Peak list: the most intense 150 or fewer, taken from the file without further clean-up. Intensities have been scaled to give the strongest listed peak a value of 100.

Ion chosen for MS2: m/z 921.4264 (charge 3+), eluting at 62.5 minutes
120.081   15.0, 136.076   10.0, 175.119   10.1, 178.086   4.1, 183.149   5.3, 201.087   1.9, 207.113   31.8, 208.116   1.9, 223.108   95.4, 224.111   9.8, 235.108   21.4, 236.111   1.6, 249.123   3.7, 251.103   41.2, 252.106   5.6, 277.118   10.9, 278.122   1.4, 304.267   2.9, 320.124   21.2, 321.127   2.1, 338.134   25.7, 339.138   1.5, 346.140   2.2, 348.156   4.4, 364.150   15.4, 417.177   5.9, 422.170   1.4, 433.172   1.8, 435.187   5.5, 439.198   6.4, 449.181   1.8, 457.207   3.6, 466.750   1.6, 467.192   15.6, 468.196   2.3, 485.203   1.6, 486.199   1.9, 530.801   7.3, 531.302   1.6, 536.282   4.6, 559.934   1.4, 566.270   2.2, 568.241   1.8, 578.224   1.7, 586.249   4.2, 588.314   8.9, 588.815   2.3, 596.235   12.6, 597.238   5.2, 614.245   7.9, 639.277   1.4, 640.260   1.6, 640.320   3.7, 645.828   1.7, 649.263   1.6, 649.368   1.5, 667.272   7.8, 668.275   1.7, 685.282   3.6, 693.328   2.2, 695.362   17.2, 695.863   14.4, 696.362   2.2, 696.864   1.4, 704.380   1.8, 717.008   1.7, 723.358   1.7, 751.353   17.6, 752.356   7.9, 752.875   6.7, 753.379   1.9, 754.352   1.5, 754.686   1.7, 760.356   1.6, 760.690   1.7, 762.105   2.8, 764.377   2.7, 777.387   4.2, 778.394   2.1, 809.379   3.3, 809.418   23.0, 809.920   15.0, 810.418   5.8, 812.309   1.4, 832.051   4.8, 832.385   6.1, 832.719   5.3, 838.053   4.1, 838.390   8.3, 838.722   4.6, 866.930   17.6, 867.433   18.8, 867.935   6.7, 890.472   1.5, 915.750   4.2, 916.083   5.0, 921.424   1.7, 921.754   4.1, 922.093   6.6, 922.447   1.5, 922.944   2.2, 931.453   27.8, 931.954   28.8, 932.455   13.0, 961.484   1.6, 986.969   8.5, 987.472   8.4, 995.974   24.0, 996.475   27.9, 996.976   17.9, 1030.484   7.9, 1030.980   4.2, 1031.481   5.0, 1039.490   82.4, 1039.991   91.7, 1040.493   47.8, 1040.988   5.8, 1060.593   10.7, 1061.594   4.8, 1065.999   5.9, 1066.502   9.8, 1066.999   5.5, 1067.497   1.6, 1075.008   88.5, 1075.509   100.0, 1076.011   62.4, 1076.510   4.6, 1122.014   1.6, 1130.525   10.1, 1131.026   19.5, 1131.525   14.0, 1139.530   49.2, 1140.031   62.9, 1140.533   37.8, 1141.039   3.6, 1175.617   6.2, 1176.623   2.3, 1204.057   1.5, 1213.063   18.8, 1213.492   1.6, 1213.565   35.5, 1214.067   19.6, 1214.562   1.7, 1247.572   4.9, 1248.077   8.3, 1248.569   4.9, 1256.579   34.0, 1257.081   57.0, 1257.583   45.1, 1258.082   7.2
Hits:
* SYSFEASEEDLDVDDKVEELMRR	0.99
Calculated monoisotopic mass: 2761.2389 Da
Share of listed intensity explained: 93%
Cleavages seen: 17 of 22
Source protein: Homeobox-containing protein 1 (HMBOX1, Q6NT76)
Species: Homo sapiens
Peak assignments: 120.081 immonium F, 136.076 immonium Y, 175.119 y1, 201.087 internal-EA, 207.113 internal-SF-CO, 208.116 internal-SF-CO 13C, 223.108 a2, 224.111 a2 13C, 235.108 internal-SF, 236.111 internal-SF 13C, 249.123 internal-FE-CO, 251.103 b2, 252.106 b2 13C, 277.118 internal-FE, 278.122 internal-FE 13C, 320.124 b3-H2O, 321.127 b3-H2O 13C, 338.134 b3, 339.138 b3 13C, 346.140 internal-SFE-H2O, 348.156 internal-FEA, 364.150 internal-SFE, 435.187 internal-SFEA, 457.207 a4, 466.750 y7 2+, 467.192 b4-H2O, 468.196 b4-H2O 13C, 485.203 b4, 530.801 y8 2+, 531.302 y8 2+ 13C, 586.249 a5, 588.314 y9 2+, 588.815 y9 2+ 13C, 596.235 b5-H2O, 597.238 b5-H2O 13C, 614.245 b5, 645.828 y10 2+, 667.272 b6-H2O, 668.275 b6-H2O 13C, 685.282 b6, 695.362 y11 2+, 695.863 y11 2+ 13C, 696.362 y11 2+ 13C2, 696.864 y11 2+ 13C3, 704.380 y5, 752.875 y12 2+, 753.379 y12 2+ 13C, 809.418 y13 2+, 809.920 y13 2+ 13C, 810.418 y13 2+ 13C2, 838.053 y21 3+, 838.390 y21 3+ 13C, 838.722 y21 3+ 13C2, 866.930 y14 2+, 867.433 y14 2+ 13C, 867.935 y14 2+ 13C2, 915.750 parent-NH3 3+, 916.083 parent-NH3 3+ 13C, 921.424 parent 3+, 921.754 parent 3+ 13C, 922.093 parent 3+ 13C2, 931.453 y15 2+, 931.954 y15 2+ 13C, 932.455 y15 2+ 13C2, 986.969 y16-H2O 2+, 987.472 y16-H2O 2+ 13C, 995.974 y16 2+, 996.475 y16 2+ 13C, 996.976 y16 2+ 13C2, 1030.484 y17-H2O 2+, 1030.980 y17-H2O 2+ 13C, 1031.481 y17-H2O 2+ 13C2, 1039.490 y17 2+, 1039.991 y17 2+ 13C, 1040.493 y17 2+ 13C2, 1040.988 y17 2+ 13C3, 1060.593 y8, 1061.594 y8 13C, 1065.999 y18-H2O 2+, 1066.502 y18-NH3 2+, 1066.999 y18-NH3 2+ 13C, 1067.497 y18-NH3 2+ 13C2, 1075.008 y18 2+, 1075.509 y18 2+ 13C, 1076.011 y18 2+ 13C2, 1076.510 y18 2+ 13C3, 1130.525 y19-H2O 2+, 1131.026 y19-NH3 2+, 1131.525 y19-NH3 2+ 13C, 1139.530 y19 2+, 1140.031 y19 2+ 13C, 1140.533 y19 2+ 13C2, 1141.039 y19 2+ 13C3, 1175.617 y9, 1176.623 y9 13C, 1204.057 y20-H2O 2+, 1213.063 y20 2+, 1213.565 y20 2+ 13C, 1214.067 y20 2+ 13C2, 1214.562 y20 2+ 13C3, 1247.572 y21-H2O 2+, 1248.077 y21-NH3 2+, 1248.569 y21-NH3 2+ 13C, 1256.579 y21 2+, 1257.081 y21 2+ 13C, 1257.583 y21 2+ 13C2, 1258.082 y21 2+ 13C3

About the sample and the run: organism=Homo sapiens. Sample details: strain: U2OS; material: cells; extract: SUMO-modified peptides enriched; method: Q Exactive HF, fractionated; fraction: fraction 2. Digested with trypsin. Fragmentation by HCD.